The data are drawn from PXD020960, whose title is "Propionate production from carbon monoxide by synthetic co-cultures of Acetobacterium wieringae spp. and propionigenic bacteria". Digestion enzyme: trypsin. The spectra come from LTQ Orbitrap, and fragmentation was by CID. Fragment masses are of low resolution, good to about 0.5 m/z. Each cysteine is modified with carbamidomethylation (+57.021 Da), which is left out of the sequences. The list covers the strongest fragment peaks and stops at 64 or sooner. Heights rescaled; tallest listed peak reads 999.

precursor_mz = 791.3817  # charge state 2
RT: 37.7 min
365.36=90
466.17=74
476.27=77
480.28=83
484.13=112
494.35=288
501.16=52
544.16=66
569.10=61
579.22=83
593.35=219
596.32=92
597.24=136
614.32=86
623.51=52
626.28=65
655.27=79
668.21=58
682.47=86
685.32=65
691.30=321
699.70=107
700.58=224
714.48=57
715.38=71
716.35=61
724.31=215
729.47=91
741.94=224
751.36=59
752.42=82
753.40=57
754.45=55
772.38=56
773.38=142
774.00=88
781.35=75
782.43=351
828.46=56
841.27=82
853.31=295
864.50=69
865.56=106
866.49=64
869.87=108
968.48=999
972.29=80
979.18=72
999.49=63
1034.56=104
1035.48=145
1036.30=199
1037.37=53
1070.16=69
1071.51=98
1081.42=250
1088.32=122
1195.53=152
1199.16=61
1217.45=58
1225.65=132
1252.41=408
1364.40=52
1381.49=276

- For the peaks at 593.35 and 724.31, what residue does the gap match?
  The distance between the peaks is 130.96, which fits the residue mass of methionine (M), 131.04.

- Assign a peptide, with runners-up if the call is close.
  VTEGNLDEMVEFAK
P(correct): 99%
Runners-up: none in contention

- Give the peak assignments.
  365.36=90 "y3"
466.17=74 "?"
476.27=77 "?"
480.28=83 "?"
484.13=112 "b5-17"
494.35=288 "y4"
501.16=52 "b5"
544.16=66 "?"
569.10=61 "?"
579.22=83 "?"
593.35=219 "y5"
596.32=92 "b6-18"
597.24=136 "b6-17"
614.32=86 "b6"
623.51=52 "?"
626.28=65 "?"
655.27=79 "?"
668.21=58 "?"
682.47=86 "y12-18^2"
685.32=65 "?"
691.30=321 "y12^2"
699.70=107 "?"
700.58=224 "?"
714.48=57 "?"
715.38=71 "?"
716.35=61 "?"
724.31=215 "y6"
729.47=91 "b7"
741.94=224 "y13^2"
751.36=59 "?"
752.42=82 "?"
753.40=57 "?"
754.45=55 "?"
772.38=56 "?"
773.38=142 "?"
774.00=88 "?"
781.35=75 "?"
782.43=351 "precursor-18^2"
828.46=56 "?"
841.27=82 "b8-17"
853.31=295 "y7"
864.50=69 "?"
865.56=106 "?"
866.49=64 "?"
869.87=108 "?"
968.48=999 "y8"
972.29=80 "b9-17"
979.18=72 "?"
999.49=63 "?"
1034.56=104 "?"
1035.48=145 "?"
1036.30=199 "?"
1037.37=53 "?"
1070.16=69 "?"
1071.51=98 "b10-17"
1081.42=250 "y9"
1088.32=122 "b10"
1195.53=152 "y10"
1199.16=61 "?"
1217.45=58 "b11"
1225.65=132 "?"
1252.41=408 "y11"
1364.40=52 "?"
1381.49=276 "y12"

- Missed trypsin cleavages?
  No.

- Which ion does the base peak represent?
  m/z 968.48 is assigned as y8, that is, the last 8 residues (DEMVEFAK), charge 1+.

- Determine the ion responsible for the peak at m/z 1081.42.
  The peak at m/z 1081.42 belongs to y9, i.e. the last 9 residues (LDEMVEFAK), charge 1+.